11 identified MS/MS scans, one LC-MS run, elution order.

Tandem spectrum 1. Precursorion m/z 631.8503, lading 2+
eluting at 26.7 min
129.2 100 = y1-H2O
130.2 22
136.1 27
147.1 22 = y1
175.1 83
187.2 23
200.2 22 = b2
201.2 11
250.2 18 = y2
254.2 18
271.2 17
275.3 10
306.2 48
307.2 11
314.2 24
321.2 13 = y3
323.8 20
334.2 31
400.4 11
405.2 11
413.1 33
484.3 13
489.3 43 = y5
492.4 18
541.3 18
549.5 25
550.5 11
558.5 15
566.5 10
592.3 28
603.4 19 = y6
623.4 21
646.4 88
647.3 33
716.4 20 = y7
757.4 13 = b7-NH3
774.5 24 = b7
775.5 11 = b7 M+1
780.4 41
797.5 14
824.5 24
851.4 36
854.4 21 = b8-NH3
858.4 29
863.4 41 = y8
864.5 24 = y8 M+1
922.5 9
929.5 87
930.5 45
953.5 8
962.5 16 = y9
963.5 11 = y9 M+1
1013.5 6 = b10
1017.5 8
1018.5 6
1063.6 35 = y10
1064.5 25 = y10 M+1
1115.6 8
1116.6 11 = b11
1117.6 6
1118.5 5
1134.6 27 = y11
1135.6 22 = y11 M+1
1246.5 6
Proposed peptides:
#1 KATVFLNPAACK: high, 90%
From protein: Acylglycerol kinase, mitochondrial (AGK, Q53H12)

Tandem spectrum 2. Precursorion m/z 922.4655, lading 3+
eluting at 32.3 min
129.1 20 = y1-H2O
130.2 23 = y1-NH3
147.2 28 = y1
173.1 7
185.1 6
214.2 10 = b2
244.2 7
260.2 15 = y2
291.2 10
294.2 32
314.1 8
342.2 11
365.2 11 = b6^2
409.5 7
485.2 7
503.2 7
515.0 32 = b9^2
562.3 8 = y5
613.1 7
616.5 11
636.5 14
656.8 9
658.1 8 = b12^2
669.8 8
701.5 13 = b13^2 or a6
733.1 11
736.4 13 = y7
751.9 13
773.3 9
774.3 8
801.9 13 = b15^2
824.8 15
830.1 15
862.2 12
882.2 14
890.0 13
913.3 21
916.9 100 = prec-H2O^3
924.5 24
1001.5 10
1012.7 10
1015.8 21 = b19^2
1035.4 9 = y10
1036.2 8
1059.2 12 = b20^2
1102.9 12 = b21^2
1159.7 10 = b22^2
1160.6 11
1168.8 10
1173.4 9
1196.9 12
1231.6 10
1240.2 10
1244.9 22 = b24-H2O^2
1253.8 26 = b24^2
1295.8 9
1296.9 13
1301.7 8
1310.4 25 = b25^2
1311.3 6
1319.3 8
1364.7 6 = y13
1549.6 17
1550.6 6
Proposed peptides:
#1 GRVLFRPSDTANSSNQDALSSNTSLK: very high, 99%
Precursor mass error: +0.2 ppm
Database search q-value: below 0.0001
From protein: ER membrane protein complex subunit 5 (MMGT1, Q8N4V1)

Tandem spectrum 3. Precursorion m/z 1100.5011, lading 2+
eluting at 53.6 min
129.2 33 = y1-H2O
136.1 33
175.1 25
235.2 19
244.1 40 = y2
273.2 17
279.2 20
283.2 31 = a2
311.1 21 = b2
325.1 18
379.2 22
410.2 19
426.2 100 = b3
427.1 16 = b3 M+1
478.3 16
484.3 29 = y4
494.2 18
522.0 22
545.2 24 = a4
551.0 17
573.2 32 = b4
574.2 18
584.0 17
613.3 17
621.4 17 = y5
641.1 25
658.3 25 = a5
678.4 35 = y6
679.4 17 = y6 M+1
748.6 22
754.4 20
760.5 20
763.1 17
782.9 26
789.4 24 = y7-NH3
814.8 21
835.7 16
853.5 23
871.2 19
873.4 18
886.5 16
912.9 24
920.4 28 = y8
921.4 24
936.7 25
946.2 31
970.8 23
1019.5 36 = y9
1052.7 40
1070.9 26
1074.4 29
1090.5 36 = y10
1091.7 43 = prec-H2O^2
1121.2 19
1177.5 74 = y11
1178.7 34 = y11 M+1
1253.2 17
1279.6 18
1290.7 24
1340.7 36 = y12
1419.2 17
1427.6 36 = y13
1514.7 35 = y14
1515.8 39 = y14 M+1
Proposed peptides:
#1 YFDFLSSYSAVNQGHCHPK: high, 90%
From protein: Ornithine aminotransferase, mitochondrial (OAT, P04181)

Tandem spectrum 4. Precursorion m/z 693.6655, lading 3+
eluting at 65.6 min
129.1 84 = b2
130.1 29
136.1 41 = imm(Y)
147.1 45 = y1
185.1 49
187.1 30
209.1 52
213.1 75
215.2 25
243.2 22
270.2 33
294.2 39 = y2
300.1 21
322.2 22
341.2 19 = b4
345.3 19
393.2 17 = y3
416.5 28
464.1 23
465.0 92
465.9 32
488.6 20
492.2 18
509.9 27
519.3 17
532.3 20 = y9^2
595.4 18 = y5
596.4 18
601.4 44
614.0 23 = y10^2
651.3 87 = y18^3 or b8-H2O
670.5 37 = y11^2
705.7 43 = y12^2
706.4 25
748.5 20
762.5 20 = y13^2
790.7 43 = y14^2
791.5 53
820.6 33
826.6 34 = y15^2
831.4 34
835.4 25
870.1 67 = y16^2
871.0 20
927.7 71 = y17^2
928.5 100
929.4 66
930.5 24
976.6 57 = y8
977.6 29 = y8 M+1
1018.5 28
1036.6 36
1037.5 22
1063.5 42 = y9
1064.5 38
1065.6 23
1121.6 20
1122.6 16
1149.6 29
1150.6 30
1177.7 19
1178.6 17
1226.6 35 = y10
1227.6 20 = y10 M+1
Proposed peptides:
#1 AGPDSAGIALYSHEDVCVFK: high, 90%
From protein: Histone-arginine methyltransferase CARM1 (CARM1, Q86X55)

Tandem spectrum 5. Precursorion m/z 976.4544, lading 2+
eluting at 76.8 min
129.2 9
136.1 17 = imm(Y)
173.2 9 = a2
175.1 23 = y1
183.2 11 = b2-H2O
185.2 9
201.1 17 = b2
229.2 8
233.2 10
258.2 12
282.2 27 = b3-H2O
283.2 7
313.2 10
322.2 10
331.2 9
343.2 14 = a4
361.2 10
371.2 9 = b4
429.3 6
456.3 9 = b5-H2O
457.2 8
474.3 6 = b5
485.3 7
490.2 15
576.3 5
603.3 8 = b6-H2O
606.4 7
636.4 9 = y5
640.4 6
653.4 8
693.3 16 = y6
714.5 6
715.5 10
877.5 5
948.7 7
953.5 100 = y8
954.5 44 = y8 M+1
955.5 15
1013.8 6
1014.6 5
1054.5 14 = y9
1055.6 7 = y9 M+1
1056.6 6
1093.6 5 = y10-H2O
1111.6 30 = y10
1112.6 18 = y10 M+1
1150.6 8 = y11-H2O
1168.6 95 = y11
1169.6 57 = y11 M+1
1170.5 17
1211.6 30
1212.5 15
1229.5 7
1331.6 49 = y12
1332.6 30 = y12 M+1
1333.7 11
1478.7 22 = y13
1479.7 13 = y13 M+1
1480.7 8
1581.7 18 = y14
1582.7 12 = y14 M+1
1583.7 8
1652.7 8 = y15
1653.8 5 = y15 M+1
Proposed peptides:
#1 LSVACFYGGTPYGGQFER: high, 90%
From protein: Nucleolar RNA helicase 2 (DDX21, Q9NR30)

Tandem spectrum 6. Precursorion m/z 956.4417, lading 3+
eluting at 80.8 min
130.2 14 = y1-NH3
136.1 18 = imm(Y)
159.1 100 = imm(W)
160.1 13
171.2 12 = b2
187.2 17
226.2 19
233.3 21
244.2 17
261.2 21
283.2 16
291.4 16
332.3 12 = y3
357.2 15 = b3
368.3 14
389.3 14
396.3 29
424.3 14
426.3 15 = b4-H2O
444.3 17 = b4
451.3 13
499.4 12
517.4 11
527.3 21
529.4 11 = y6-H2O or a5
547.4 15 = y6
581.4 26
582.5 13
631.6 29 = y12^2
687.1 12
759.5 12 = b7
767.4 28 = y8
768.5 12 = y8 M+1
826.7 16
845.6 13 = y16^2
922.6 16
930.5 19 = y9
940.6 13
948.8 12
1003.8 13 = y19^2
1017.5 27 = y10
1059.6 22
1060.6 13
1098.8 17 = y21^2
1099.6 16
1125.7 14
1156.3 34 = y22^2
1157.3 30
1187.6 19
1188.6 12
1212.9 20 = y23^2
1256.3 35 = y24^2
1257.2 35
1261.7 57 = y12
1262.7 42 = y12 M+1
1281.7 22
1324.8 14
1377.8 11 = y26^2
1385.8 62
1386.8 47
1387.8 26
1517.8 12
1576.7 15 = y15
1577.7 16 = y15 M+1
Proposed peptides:
#1 IGWSLDSCSTQLGEEPFSYGYGGTGKK: high, 90%
From protein: Heterogeneous nuclear ribonucleoprotein U-like protein 1 (HNRNPUL1, Q9BUJ2)

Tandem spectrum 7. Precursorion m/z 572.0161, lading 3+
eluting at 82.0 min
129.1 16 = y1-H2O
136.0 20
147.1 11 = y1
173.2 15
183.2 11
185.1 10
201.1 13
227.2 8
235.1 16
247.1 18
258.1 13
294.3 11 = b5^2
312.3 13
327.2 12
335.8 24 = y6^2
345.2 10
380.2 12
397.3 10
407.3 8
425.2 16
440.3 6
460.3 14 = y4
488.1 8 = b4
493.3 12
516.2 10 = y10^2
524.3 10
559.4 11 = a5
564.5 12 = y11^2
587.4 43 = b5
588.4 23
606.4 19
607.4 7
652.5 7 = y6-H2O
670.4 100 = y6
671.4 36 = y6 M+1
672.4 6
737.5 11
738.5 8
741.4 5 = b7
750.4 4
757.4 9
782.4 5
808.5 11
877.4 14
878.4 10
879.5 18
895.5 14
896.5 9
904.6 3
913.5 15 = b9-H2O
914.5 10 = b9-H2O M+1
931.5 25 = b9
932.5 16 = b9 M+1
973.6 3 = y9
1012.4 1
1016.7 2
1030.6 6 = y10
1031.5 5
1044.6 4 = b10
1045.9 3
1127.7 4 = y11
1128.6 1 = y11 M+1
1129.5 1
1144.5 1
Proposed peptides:
#1 KIVFVPGCSIPLTIVK: high, 90%
From protein: Arginine--tRNA ligase, cytoplasmic (RARS1, P54136)

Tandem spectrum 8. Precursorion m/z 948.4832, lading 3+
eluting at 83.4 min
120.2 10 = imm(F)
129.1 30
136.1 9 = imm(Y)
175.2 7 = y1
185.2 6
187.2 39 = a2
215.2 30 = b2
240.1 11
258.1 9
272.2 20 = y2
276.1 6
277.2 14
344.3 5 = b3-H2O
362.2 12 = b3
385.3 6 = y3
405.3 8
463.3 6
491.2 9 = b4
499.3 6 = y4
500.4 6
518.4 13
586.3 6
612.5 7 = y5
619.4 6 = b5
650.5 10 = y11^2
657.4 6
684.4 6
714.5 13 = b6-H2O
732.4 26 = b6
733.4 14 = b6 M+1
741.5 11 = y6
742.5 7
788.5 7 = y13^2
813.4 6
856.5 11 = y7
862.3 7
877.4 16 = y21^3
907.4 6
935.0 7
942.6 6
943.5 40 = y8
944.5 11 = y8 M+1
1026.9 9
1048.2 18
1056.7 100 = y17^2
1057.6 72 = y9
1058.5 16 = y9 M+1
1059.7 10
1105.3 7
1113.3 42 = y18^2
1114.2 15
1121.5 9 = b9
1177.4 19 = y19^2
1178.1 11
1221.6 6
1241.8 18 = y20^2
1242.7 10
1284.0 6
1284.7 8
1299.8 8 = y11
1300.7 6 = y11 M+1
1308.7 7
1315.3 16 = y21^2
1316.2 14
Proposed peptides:
#1 TLFEKLPEYFFENKNSDEINIPR: very high, 99%
Precursor mass error: +3.5 ppm
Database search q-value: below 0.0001
From protein: Fanconi anemia group D2 protein (FANCD2, Q9BXW9)

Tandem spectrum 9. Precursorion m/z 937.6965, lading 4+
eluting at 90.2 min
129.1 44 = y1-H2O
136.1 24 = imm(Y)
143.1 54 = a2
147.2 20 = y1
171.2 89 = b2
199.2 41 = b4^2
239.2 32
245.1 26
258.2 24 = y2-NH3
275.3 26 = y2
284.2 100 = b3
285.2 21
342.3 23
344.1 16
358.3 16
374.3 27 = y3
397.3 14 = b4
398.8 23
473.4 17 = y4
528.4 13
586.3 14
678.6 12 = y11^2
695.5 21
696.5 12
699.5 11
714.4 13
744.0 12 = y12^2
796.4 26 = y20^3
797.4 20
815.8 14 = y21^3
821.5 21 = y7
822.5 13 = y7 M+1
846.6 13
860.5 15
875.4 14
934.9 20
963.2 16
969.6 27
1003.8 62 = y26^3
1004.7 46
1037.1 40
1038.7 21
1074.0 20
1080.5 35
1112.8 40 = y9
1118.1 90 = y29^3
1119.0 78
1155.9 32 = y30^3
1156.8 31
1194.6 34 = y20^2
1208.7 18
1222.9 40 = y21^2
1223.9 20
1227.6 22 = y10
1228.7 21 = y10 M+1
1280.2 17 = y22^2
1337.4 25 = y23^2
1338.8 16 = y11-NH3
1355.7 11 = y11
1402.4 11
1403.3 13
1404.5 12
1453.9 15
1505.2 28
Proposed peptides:
#1 AVLIDEVCTMNDGPHSALYTMMKDQYANYVVQK: high, 90%
From protein: Pumilio homolog 1 (PUM1, Q14671)

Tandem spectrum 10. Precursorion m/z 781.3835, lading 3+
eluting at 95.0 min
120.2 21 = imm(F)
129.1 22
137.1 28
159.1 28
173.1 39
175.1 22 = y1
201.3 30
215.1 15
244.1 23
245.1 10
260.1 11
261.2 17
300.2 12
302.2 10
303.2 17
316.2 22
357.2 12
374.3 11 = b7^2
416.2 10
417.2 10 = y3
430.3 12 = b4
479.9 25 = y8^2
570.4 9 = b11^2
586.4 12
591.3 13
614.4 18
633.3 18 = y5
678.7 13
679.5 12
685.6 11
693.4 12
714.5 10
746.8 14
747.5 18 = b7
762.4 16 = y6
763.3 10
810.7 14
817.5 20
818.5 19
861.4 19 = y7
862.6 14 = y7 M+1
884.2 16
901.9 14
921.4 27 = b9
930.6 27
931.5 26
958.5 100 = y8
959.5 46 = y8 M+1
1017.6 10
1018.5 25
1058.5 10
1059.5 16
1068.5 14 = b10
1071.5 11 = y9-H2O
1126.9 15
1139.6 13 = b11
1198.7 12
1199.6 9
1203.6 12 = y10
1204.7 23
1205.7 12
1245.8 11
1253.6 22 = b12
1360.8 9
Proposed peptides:
#1 KGPFFGLACFANMPVESELER: high, 90%
From protein: DENN domain-containing protein 11 (DENND11, A4D1U4)

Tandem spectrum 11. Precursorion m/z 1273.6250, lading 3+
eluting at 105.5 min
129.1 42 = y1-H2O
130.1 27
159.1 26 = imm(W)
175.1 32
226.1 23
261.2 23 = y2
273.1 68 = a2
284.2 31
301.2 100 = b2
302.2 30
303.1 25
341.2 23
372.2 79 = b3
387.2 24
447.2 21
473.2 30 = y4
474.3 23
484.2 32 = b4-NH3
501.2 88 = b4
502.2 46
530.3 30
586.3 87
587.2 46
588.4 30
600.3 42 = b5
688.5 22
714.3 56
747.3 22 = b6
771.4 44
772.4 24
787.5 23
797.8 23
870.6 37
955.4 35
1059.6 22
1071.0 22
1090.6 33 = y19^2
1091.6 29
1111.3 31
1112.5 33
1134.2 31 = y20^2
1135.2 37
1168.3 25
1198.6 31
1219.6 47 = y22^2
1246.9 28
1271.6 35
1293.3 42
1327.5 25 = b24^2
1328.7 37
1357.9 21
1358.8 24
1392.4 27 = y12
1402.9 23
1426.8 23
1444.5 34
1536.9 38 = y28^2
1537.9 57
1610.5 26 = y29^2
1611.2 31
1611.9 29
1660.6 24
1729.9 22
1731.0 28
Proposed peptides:
#1 NWAEVFGEGNMFAVSPVSTFQKEPHGWVVDLVNK: high, 90%
Precursor mass error: -0.8 ppm
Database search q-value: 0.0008
From protein: Ubiquitin carboxyl-terminal hydrolase 24 (USP24, Q9UPU5)

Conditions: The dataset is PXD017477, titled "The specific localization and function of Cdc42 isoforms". Species: Homo sapiens. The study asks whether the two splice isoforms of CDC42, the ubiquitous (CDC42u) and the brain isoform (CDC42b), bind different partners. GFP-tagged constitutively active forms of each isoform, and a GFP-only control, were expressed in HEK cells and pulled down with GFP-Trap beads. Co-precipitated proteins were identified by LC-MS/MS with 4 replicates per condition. The sample: strain: HEK; material: cell lysate; extract: GFP-Trap immunoprecipitation, on-bead trypsin/LysC digest; time: 2 days after transfection. enzyme=trypsin. Fragment spectra were generated by HCD and measured on Orbitrap Fusion. Fragment m/z values are accurate only to about 0.5.